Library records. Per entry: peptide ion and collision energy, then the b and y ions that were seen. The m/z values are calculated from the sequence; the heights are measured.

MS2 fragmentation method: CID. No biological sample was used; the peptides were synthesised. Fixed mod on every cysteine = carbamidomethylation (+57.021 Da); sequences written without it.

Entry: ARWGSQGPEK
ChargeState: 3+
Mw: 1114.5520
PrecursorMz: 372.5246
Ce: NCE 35
masses: [147.113,187.108,215.618,228.146,236.127,276.155,279.648,323.164,343.672,351.674,373.208,414.225,430.230,444.714,471.246,485.230,558.278,645.320,686.337,743.358]
heights: [10,5,11,6,3,3,50,6,66,11,2,5,100,18,15,15,35,2,3,2]
assignment: ["y1","y3++","y4++","b2","b4++","y2","y5++","y6++","b6++","y7++","y3","b3","y4","y8++","b4","b9++","b5","y6","b6","b7"]

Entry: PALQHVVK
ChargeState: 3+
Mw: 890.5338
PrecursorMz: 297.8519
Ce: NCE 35
masses: [147.113,169.097,241.658,246.181,274.153,282.181,305.687,323.687,345.250,362.229,373.221,397.748,410.240,482.309,547.299,610.367]
heights: [15,15,15,20,33,4,2,37,37,41,15,100,11,11,9,2]
assignment: ["y1","b2","y4++","y2","b5++","b3","y5++","b6++","y3","y6++","b7++","y7++","b4","y4","b5","y5"]

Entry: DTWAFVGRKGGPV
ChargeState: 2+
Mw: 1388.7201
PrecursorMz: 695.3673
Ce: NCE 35
masses: [215.139,217.082,272.160,329.182,335.703,385.238,403.161,457.277,458.772,467.233,474.198,494.290,531.280,559.791,587.330,588.301,613.378,621.267,636.828,637.854,670.399,720.335,769.468,777.357,916.536,933.458,987.573,1061.553,1118.574,1173.653,1175.596,1272.648]
heights: [5,1,2,2,2,22,10,15,14,1,18,28,3,7,40,30,10,17,23,100,75,4,55,1,65,14,32,20,7,2,11,1]
assignment: ["y2","b2","y3","y4","y7++","y8++","b3","y5","y9++","b8++","b4","y10++","b9++","b10++","y11++","b11++","y6","b5","b12++","y12++","y7","b6","y8","b7","y9","b8","y10","b9","b10","y11","b11","b12"]

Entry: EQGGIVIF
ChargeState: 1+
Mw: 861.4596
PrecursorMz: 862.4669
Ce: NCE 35
masses: [485.235,548.344,584.304,605.366,697.388,733.424]
heights: [12,1,40,4,100,1]
assignment: ["b5","y5","b6","y6","b7","y7"]

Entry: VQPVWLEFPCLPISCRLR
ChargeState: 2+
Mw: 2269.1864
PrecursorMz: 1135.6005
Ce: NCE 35
masses: [424.255,444.304,587.813,604.335,610.335,636.339,691.367,709.873,723.419,774.395,830.937,852.461,901.504,923.976,973.511,992.003,999.530,1014.588,1022.037,1086.066,1096.583,1174.618,1256.613,1271.671,1369.697,1418.740,1547.782,1660.866,1846.945,1982.998]
heights: [1,1,2,1,2,7,2,53,3,4,6,6,8,9,3,1,8,9,100,4,2,2,9,16,3,17,5,3,2,4]
assignment: ["b4","y3","y9++","y4","b5","y10++","y5","y11++","b6","y12++","y13++","b7","y7","y14++","y15++","b16++","b8","y8","y16++","y17++","b9","y9","b10","y10","b11","y11","y12","y13","y14","b16"]

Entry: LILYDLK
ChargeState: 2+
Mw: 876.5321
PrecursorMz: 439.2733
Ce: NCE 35
masses: [227.175,260.197,340.259,538.287,618.350,651.371,764.455]
heights: [29,8,4,10,8,100,2]
assignment: ["b2","y2","b3","y4","b5","y5","y6"]